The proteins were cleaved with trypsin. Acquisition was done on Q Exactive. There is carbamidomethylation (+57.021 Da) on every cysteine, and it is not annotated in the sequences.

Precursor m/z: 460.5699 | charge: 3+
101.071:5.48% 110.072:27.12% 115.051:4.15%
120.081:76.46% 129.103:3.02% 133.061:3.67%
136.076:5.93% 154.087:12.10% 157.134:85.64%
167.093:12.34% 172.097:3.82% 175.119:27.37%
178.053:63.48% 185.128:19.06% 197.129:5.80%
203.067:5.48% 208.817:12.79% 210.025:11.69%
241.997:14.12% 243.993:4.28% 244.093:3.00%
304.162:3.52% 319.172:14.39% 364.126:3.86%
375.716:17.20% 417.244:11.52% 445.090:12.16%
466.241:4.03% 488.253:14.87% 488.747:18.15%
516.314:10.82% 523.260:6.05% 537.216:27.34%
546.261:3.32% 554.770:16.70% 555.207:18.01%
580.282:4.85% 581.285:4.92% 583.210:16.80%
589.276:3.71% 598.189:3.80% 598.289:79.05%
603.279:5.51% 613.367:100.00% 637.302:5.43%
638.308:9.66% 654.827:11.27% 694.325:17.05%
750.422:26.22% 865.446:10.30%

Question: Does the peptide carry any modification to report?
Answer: No reportable modification.

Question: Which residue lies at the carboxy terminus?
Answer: Arginine [R].

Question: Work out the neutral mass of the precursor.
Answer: Computed: 1378.688 Da. Method: (m/z − 1.00728) × 3.

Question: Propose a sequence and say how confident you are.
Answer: ALSDQDHPVLER (0.99)

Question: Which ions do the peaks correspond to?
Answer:
- 613.367: y(5)
- 157.134: a(2)
- 598.289: y(10)++
- 175.119: y(1)
- 110.072: imm. H
- 750.422: y(6)
- 185.128: b(2)
- 488.747: y(8)-NH3++
- 375.716: y(6)++
- 554.770: y(9)++
- 488.253: y(8)-H2O++
- 417.244: y(3)
- 654.827: y(11)++
- 516.314: y(4)
- 865.446: y(7)
- 197.129: int(PV)
- 203.067: int(SD)
- 101.071: imm. Q
- 589.276: y(10)-H2O++
- 304.162: y(2)
- 546.261: y(9)-NH3++
- 244.093: int(DQ)